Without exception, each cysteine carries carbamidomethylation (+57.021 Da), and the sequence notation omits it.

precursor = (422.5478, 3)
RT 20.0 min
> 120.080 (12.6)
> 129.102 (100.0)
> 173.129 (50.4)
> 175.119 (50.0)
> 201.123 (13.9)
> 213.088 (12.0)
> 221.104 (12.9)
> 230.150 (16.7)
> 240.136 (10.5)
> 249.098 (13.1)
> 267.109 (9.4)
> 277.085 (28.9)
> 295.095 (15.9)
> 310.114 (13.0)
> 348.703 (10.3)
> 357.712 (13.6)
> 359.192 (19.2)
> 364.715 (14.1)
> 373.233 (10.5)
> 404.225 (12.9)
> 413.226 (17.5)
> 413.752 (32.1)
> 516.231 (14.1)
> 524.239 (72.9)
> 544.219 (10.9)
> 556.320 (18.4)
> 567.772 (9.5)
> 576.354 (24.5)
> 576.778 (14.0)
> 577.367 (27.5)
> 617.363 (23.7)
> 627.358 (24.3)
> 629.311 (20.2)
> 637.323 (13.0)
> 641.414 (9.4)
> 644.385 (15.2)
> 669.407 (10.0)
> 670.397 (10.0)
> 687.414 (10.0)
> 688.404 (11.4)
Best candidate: IKEEEITKEM(+15.99)
Estimated probability: 90%
Formula: C53H92N12O21S
Calculated monoisotopic mass: 1264.6221 Da
Precursor mass error: -0.4 ppm
Share of listed intensity explained: 27%
Measured neutral mass: 1264.622 Da
Order not shown by the fragments: K2-E5, T7-K8, E9-M10
Interpreted peaks:
ion	m/z
y2-H2O	277.085
y2	295.095
y3-CH4SO	359.192
b7-H2O(2+)	413.226
int. KEEE	516.231
y4	524.239
y9-H2O(2+)	567.772
y9(2+)	576.778
b5	629.311
y5	637.323

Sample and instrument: Sample details: organism: Metallosphaera javensis and Candidatus Micrarchaeota ARM-1; material: whole cells; treatment: co-culture with symbiont ARM-1. Proteins were cut into peptides with trypsin. Acquired on Orbitrap Exploris 480 with HCD.